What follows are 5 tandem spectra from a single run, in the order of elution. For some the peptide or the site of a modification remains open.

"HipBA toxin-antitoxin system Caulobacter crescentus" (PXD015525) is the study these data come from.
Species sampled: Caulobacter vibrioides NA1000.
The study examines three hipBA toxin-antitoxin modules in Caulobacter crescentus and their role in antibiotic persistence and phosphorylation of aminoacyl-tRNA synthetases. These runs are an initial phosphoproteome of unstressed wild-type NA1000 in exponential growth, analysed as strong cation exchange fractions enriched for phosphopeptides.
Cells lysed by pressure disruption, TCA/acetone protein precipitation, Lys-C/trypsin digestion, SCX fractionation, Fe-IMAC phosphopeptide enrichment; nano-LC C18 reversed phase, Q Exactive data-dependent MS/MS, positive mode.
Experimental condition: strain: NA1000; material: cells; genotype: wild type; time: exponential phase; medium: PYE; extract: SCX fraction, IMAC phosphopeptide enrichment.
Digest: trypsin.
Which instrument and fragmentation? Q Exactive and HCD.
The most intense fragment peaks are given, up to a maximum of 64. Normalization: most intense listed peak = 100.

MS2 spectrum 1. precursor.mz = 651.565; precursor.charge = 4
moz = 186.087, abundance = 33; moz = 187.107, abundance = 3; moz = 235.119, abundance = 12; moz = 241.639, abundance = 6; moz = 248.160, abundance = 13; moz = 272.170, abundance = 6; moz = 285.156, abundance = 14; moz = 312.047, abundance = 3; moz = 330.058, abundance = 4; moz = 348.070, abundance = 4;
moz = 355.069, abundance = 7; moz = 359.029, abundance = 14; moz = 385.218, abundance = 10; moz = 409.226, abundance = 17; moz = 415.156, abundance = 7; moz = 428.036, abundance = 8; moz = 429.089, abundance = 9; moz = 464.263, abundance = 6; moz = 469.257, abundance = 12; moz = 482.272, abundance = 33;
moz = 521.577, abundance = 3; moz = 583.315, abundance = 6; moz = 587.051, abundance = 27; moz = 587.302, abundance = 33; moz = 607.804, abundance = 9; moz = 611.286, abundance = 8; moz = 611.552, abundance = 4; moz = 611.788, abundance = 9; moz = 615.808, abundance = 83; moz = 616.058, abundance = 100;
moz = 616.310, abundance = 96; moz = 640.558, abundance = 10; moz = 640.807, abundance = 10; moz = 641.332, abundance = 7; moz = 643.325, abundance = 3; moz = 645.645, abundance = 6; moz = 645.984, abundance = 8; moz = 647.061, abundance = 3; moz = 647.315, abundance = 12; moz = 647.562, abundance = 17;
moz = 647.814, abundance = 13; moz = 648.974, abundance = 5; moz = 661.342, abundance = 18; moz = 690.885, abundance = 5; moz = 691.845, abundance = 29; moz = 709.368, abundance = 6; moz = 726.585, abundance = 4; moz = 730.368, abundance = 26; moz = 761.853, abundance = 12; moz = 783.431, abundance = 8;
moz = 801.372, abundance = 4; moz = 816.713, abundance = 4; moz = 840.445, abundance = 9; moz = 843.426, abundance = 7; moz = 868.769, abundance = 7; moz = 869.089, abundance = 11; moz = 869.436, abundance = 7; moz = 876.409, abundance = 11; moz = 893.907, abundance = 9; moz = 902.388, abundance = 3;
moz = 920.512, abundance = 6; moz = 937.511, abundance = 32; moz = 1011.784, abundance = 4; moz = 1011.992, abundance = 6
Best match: [Formyl]-DDRPSTTTYRPAPQGDRPFNQR - very low
Ion assignments:
moz = 186.087, abundance = 33, label = n/a; moz = 187.107, abundance = 3, label = n/a; moz = 235.119, abundance = 12, label = n/a; moz = 241.639, abundance = 6, label = n/a; moz = 248.160, abundance = 13, label = n/a; moz = 272.170, abundance = 6, label = n/a; moz = 285.156, abundance = 14, label = n/a; moz = 312.047, abundance = 3, label = n/a; moz = 330.058, abundance = 4, label = n/a; moz = 348.070, abundance = 4, label = n/a;
moz = 355.069, abundance = 7, label = n/a; moz = 359.029, abundance = 14, label = n/a; moz = 385.218, abundance = 10, label = n/a; moz = 409.226, abundance = 17, label = y(6)++; moz = 415.156, abundance = 7, label = b(3)+; moz = 428.036, abundance = 8, label = n/a; moz = 429.089, abundance = 9, label = n/a; moz = 464.263, abundance = 6, label = n/a; moz = 469.257, abundance = 12, label = n/a; moz = 482.272, abundance = 33, label = n/a;
moz = 521.577, abundance = 3, label = n/a; moz = 583.315, abundance = 6, label = n/a; moz = 587.051, abundance = 27, label = y(20)++++; moz = 587.302, abundance = 33, label = y(20)++++ 13C; moz = 607.804, abundance = 9, label = y(10)++; moz = 611.286, abundance = 8, label = b(10)++; moz = 611.552, abundance = 4, label = n/a; moz = 611.788, abundance = 9, label = b(10)++ 13C; moz = 615.808, abundance = 83, label = y(21)++++; moz = 616.058, abundance = 100, label = y(21)++++ 13C;
moz = 616.310, abundance = 96, label = y(21)++++ 13C2; moz = 640.558, abundance = 10, label = n/a; moz = 640.807, abundance = 10, label = n/a; moz = 641.332, abundance = 7, label = n/a; moz = 643.325, abundance = 3, label = y(11)++; moz = 645.645, abundance = 6, label = n/a; moz = 645.984, abundance = 8, label = n/a; moz = 647.061, abundance = 3, label = precursor-H2O++++; moz = 647.315, abundance = 12, label = precursor-NH3++++; moz = 647.562, abundance = 17, label = precursor-NH3++++ 13C;
moz = 647.814, abundance = 13, label = precursor-NH3++++ 13C2; moz = 648.974, abundance = 5, label = n/a; moz = 661.342, abundance = 18, label = y(5)+; moz = 690.885, abundance = 5, label = n/a; moz = 691.845, abundance = 29, label = y(12)++; moz = 709.368, abundance = 6, label = n/a; moz = 726.585, abundance = 4, label = n/a; moz = 730.368, abundance = 26, label = y(19)+++; moz = 761.853, abundance = 12, label = n/a; moz = 783.431, abundance = 8, label = n/a;
moz = 801.372, abundance = 4, label = n/a; moz = 816.713, abundance = 4, label = n/a; moz = 840.445, abundance = 9, label = n/a; moz = 843.426, abundance = 7, label = n/a; moz = 868.769, abundance = 7, label = n/a; moz = 869.089, abundance = 11, label = n/a; moz = 869.436, abundance = 7, label = n/a; moz = 876.409, abundance = 11, label = n/a; moz = 893.907, abundance = 9, label = b(16)++; moz = 902.388, abundance = 3, label = b(8)+;
moz = 920.512, abundance = 6, label = n/a; moz = 937.511, abundance = 32, label = n/a; moz = 1011.784, abundance = 4, label = n/a; moz = 1011.992, abundance = 6, label = n/a

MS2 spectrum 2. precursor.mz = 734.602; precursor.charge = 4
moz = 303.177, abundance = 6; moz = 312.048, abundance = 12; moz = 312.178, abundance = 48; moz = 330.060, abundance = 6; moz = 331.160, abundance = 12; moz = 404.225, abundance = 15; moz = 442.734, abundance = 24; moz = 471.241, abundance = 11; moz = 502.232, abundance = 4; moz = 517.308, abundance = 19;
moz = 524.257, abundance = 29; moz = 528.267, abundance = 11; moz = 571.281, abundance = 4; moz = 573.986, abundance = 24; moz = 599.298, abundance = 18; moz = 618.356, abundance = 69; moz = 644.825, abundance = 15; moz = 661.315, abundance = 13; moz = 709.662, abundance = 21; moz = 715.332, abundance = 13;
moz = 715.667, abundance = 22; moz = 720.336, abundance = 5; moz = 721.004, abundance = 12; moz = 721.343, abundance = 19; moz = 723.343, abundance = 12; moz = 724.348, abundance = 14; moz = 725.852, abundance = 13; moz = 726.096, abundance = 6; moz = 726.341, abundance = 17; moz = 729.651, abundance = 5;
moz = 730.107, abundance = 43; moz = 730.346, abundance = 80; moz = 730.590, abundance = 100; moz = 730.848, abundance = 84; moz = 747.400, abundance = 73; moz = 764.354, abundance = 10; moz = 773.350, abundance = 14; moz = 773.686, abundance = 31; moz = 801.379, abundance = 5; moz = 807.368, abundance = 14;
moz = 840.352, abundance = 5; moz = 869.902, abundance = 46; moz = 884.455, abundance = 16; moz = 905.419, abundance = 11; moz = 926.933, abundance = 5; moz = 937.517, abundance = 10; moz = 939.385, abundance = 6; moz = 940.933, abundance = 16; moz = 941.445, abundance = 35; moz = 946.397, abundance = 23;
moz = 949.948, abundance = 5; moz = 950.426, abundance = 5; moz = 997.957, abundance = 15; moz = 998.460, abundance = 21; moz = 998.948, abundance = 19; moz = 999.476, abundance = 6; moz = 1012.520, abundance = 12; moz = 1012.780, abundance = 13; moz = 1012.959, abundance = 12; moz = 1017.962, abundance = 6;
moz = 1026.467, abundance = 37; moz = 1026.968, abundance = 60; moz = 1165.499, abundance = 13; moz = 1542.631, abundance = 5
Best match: no reliable match

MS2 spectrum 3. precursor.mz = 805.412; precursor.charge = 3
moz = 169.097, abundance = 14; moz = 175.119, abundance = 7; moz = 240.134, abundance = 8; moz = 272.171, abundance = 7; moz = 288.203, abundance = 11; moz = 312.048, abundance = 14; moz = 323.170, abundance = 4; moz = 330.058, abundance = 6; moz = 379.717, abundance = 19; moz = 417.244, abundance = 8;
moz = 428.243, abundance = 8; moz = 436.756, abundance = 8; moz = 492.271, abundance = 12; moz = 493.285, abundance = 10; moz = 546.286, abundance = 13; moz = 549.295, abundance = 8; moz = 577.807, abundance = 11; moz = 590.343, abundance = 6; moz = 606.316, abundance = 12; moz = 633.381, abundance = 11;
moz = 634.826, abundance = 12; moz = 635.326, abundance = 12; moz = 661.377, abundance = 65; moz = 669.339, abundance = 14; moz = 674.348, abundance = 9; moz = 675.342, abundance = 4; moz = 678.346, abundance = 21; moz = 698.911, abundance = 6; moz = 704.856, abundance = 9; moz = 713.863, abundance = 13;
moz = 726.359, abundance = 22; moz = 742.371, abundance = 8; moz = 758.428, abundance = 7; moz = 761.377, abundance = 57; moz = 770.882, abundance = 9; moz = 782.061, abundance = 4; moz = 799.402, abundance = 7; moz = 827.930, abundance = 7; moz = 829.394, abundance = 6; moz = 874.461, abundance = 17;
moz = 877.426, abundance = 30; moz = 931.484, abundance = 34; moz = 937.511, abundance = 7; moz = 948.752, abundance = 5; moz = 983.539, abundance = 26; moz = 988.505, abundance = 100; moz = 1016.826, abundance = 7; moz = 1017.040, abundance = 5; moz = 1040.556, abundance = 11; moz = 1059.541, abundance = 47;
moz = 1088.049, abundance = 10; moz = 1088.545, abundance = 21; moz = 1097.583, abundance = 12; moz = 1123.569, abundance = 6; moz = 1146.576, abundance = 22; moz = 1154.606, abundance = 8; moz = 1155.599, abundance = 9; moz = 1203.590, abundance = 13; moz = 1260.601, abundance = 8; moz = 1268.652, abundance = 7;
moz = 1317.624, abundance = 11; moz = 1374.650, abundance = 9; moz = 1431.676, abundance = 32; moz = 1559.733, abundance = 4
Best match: APAPRPAPPQGGGGGSAGGLSQEELR - very high
Monoisotopic mass: 2413.2098 Da | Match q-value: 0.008
Ion assignments:
moz = 169.097, abundance = 14, label = b(2)+; moz = 175.119, abundance = 7, label = y(1)+; moz = 240.134, abundance = 8, label = b(3)+; moz = 272.171, abundance = 7, label = n/a; moz = 288.203, abundance = 11, label = y(2)+; moz = 312.048, abundance = 14, label = n/a; moz = 323.170, abundance = 4, label = int PPQ; moz = 330.058, abundance = 6, label = n/a; moz = 379.717, abundance = 19, label = b(8)++; moz = 417.244, abundance = 8, label = y(3)+;
moz = 428.243, abundance = 8, label = b(9)++; moz = 436.756, abundance = 8, label = n/a; moz = 492.271, abundance = 12, label = b(10)++; moz = 493.285, abundance = 10, label = b(5)+; moz = 546.286, abundance = 13, label = y(4)+; moz = 549.295, abundance = 8, label = b(12)++; moz = 577.807, abundance = 11, label = b(13)++; moz = 590.343, abundance = 6, label = b(6)+; moz = 606.316, abundance = 12, label = b(14)++; moz = 633.381, abundance = 11, label = a(7)+;
moz = 634.826, abundance = 12, label = b(15)++; moz = 635.326, abundance = 12, label = b(15)++ 13C; moz = 661.377, abundance = 65, label = b(7)+; moz = 669.339, abundance = 14, label = b(16)-H2O++; moz = 674.348, abundance = 9, label = y(5)+; moz = 675.342, abundance = 4, label = n/a; moz = 678.346, abundance = 21, label = b(16)++; moz = 698.911, abundance = 6, label = n/a; moz = 704.856, abundance = 9, label = b(17)-H2O++; moz = 713.863, abundance = 13, label = b(17)++;
moz = 726.359, abundance = 22, label = n/a; moz = 742.371, abundance = 8, label = b(18)++; moz = 758.428, abundance = 7, label = b(8)+; moz = 761.377, abundance = 57, label = y(6)+; moz = 770.882, abundance = 9, label = b(19)++; moz = 782.061, abundance = 4, label = n/a; moz = 799.402, abundance = 7, label = precursor-H2O+++; moz = 827.930, abundance = 7, label = n/a; moz = 829.394, abundance = 6, label = n/a; moz = 874.461, abundance = 17, label = y(7)+;
moz = 877.426, abundance = 30, label = y(19)++; moz = 931.484, abundance = 34, label = y(8)+; moz = 937.511, abundance = 7, label = n/a; moz = 948.752, abundance = 5, label = n/a; moz = 983.539, abundance = 26, label = b(10)+; moz = 988.505, abundance = 100, label = y(9)+; moz = 1016.826, abundance = 7, label = n/a; moz = 1017.040, abundance = 5, label = n/a; moz = 1040.556, abundance = 11, label = b(11)+; moz = 1059.541, abundance = 47, label = y(10)+;
moz = 1088.049, abundance = 10, label = y(23)++; moz = 1088.545, abundance = 21, label = y(23)++ 13C; moz = 1097.583, abundance = 12, label = b(12)+; moz = 1123.569, abundance = 6, label = y(24)++; moz = 1146.576, abundance = 22, label = y(11)+; moz = 1154.606, abundance = 8, label = b(13)+; moz = 1155.599, abundance = 9, label = n/a; moz = 1203.590, abundance = 13, label = y(12)+; moz = 1260.601, abundance = 8, label = y(13)+; moz = 1268.652, abundance = 7, label = b(15)+;
moz = 1317.624, abundance = 11, label = y(14)+; moz = 1374.650, abundance = 9, label = y(15)+; moz = 1431.676, abundance = 32, label = y(16)+; moz = 1559.733, abundance = 4, label = y(17)+

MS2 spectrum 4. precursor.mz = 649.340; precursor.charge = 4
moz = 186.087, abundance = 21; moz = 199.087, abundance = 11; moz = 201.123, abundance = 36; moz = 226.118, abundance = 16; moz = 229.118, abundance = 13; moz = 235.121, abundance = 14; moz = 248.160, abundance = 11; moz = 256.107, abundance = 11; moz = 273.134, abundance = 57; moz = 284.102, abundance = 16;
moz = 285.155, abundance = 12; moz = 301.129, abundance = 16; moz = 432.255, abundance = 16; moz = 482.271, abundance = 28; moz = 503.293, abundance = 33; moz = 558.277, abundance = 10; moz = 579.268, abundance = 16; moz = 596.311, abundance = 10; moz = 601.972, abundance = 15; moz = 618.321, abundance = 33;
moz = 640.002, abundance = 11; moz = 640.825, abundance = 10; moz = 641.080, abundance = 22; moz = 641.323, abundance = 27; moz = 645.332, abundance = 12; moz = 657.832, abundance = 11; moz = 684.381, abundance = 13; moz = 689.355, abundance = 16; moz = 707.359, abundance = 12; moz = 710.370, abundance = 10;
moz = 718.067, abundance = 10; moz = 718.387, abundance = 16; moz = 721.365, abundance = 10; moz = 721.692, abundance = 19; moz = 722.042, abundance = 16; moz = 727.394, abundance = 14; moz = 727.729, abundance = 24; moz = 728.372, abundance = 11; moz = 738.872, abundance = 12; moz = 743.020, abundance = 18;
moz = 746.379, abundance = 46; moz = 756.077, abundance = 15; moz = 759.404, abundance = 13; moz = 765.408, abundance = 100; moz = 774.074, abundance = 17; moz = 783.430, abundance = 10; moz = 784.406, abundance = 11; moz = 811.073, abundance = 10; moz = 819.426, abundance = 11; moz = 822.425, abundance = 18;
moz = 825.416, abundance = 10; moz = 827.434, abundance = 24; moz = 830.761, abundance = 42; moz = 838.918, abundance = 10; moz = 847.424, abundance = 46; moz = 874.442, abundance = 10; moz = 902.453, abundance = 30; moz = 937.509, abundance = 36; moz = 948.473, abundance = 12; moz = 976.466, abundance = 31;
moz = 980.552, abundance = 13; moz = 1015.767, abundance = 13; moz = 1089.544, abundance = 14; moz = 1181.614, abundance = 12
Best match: NWNELIRPEKPQIETGADAT[Formyl]RK - moderate; NWNELIRPEKPQIETGADATRK[Formyl] - very low
Positional isomers that this scan does not fully resolve.
Ion assignments (top candidate):
moz = 186.087, abundance = 21, label = n/a; moz = 199.087, abundance = 11, label = n/a; moz = 201.123, abundance = 36, label = n/a; moz = 226.118, abundance = 16, label = int PQ; moz = 229.118, abundance = 13, label = n/a; moz = 235.121, abundance = 14, label = n/a; moz = 248.160, abundance = 11, label = n/a; moz = 256.107, abundance = 11, label = n/a; moz = 273.134, abundance = 57, label = a(2)+; moz = 284.102, abundance = 16, label = b(2)-NH3+;
moz = 285.155, abundance = 12, label = n/a; moz = 301.129, abundance = 16, label = b(2)+; moz = 432.255, abundance = 16, label = y(3)+; moz = 482.271, abundance = 28, label = n/a; moz = 503.293, abundance = 33, label = y(4)+; moz = 558.277, abundance = 10, label = n/a; moz = 579.268, abundance = 16, label = n/a; moz = 596.311, abundance = 10, label = n/a; moz = 601.972, abundance = 15, label = n/a; moz = 618.321, abundance = 33, label = y(5)+;
moz = 640.002, abundance = 11, label = n/a; moz = 640.825, abundance = 10, label = n/a; moz = 641.080, abundance = 22, label = n/a; moz = 641.323, abundance = 27, label = n/a; moz = 645.332, abundance = 12, label = n/a; moz = 657.832, abundance = 11, label = y(12)++; moz = 684.381, abundance = 13, label = y(18)+++; moz = 689.355, abundance = 16, label = y(6)+; moz = 707.359, abundance = 12, label = n/a; moz = 710.370, abundance = 10, label = n/a;
moz = 718.067, abundance = 10, label = n/a; moz = 718.387, abundance = 16, label = n/a; moz = 721.365, abundance = 10, label = n/a; moz = 721.692, abundance = 19, label = b(19)+++; moz = 722.042, abundance = 16, label = n/a; moz = 727.394, abundance = 14, label = y(19)+++; moz = 727.729, abundance = 24, label = y(19)+++ 13C; moz = 728.372, abundance = 11, label = y(7)-H2O+; moz = 738.872, abundance = 12, label = n/a; moz = 743.020, abundance = 18, label = n/a;
moz = 746.379, abundance = 46, label = y(7)+; moz = 756.077, abundance = 15, label = n/a; moz = 759.404, abundance = 13, label = n/a; moz = 765.408, abundance = 100, label = y(20)+++; moz = 774.074, abundance = 17, label = n/a; moz = 783.430, abundance = 10, label = n/a; moz = 784.406, abundance = 11, label = n/a; moz = 811.073, abundance = 10, label = n/a; moz = 819.426, abundance = 11, label = n/a; moz = 822.425, abundance = 18, label = n/a;
moz = 825.416, abundance = 10, label = n/a; moz = 827.434, abundance = 24, label = y(21)+++; moz = 830.761, abundance = 42, label = n/a; moz = 838.918, abundance = 10, label = n/a; moz = 847.424, abundance = 46, label = y(8)+; moz = 874.442, abundance = 10, label = n/a; moz = 902.453, abundance = 30, label = n/a; moz = 937.509, abundance = 36, label = n/a; moz = 948.473, abundance = 12, label = n/a; moz = 976.466, abundance = 31, label = y(9)+;
moz = 980.552, abundance = 13, label = n/a; moz = 1015.767, abundance = 13, label = n/a; moz = 1089.544, abundance = 14, label = y(10)+; moz = 1181.614, abundance = 12, label = n/a

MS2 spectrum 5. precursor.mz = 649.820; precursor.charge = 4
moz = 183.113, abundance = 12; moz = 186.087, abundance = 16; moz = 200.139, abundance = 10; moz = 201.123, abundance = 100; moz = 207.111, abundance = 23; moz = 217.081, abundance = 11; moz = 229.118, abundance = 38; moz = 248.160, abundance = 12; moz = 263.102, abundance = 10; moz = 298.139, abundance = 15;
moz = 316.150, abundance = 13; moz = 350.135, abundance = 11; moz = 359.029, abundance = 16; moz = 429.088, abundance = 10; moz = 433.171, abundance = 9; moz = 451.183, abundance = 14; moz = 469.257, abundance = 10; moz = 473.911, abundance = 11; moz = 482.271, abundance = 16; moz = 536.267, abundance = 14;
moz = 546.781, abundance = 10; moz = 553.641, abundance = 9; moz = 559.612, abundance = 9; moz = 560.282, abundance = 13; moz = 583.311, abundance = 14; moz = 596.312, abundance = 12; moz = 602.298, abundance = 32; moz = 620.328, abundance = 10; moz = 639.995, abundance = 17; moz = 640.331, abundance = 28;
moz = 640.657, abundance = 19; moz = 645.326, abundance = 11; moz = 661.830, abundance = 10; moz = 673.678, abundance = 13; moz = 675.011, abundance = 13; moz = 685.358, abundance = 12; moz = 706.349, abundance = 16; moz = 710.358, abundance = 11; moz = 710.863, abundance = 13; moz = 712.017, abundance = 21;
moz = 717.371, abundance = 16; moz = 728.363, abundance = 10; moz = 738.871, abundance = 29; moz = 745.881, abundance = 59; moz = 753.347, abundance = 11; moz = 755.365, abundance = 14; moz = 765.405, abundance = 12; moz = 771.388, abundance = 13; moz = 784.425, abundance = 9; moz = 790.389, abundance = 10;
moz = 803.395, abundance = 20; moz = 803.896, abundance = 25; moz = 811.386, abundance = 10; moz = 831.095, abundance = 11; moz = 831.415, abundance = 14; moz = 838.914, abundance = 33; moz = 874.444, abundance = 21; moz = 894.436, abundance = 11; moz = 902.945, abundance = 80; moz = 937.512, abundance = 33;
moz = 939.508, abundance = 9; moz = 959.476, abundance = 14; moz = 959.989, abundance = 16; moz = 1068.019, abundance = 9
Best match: DLSFDTIGAAN[Deamidated]GHGALPHYRPTER - very high
Monoisotopic mass: 2595.2466 Da
Ion assignments:
moz = 183.113, abundance = 12, label = n/a; moz = 186.087, abundance = 16, label = n/a; moz = 200.139, abundance = 10, label = n/a; moz = 201.123, abundance = 100, label = a(2)+; moz = 207.111, abundance = 23, label = n/a; moz = 217.081, abundance = 11, label = int DT; moz = 229.118, abundance = 38, label = b(2)+; moz = 248.160, abundance = 12, label = n/a; moz = 263.102, abundance = 10, label = int FD; moz = 298.139, abundance = 15, label = b(3)-H2O+;
moz = 316.150, abundance = 13, label = b(3)+; moz = 350.135, abundance = 11, label = int SFD; moz = 359.029, abundance = 16, label = n/a; moz = 429.088, abundance = 10, label = n/a; moz = 433.171, abundance = 9, label = n/a; moz = 451.183, abundance = 14, label = int SFDT; moz = 469.257, abundance = 10, label = n/a; moz = 473.911, abundance = 11, label = n/a; moz = 482.271, abundance = 16, label = n/a; moz = 536.267, abundance = 14, label = n/a;
moz = 546.781, abundance = 10, label = n/a; moz = 553.641, abundance = 9, label = n/a; moz = 559.612, abundance = 9, label = y(15)+++; moz = 560.282, abundance = 13, label = n/a; moz = 583.311, abundance = 14, label = n/a; moz = 596.312, abundance = 12, label = n/a; moz = 602.298, abundance = 32, label = y(17)+++; moz = 620.328, abundance = 10, label = y(10)++; moz = 639.995, abundance = 17, label = y(18)+++; moz = 640.331, abundance = 28, label = y(11)-NH3++;
moz = 640.657, abundance = 19, label = n/a; moz = 645.326, abundance = 11, label = n/a; moz = 661.830, abundance = 10, label = n/a; moz = 673.678, abundance = 13, label = y(19)+++; moz = 675.011, abundance = 13, label = n/a; moz = 685.358, abundance = 12, label = n/a; moz = 706.349, abundance = 16, label = n/a; moz = 710.358, abundance = 11, label = n/a; moz = 710.863, abundance = 13, label = n/a; moz = 712.017, abundance = 21, label = y(20)+++;
moz = 717.371, abundance = 16, label = y(12)++; moz = 728.363, abundance = 10, label = n/a; moz = 738.871, abundance = 29, label = n/a; moz = 745.881, abundance = 59, label = y(13)++; moz = 753.347, abundance = 11, label = n/a; moz = 755.365, abundance = 14, label = n/a; moz = 765.405, abundance = 12, label = n/a; moz = 771.388, abundance = 13, label = n/a; moz = 784.425, abundance = 9, label = n/a; moz = 790.389, abundance = 10, label = n/a;
moz = 803.395, abundance = 20, label = y(14)++; moz = 803.896, abundance = 25, label = y(14)++ 13C; moz = 811.386, abundance = 10, label = n/a; moz = 831.095, abundance = 11, label = n/a; moz = 831.415, abundance = 14, label = n/a; moz = 838.914, abundance = 33, label = y(15)++; moz = 874.444, abundance = 21, label = n/a; moz = 894.436, abundance = 11, label = y(17)-NH3++; moz = 902.945, abundance = 80, label = y(17)++; moz = 937.512, abundance = 33, label = n/a;
moz = 939.508, abundance = 9, label = n/a; moz = 959.476, abundance = 14, label = y(18)++; moz = 959.989, abundance = 16, label = n/a; moz = 1068.019, abundance = 9, label = n/a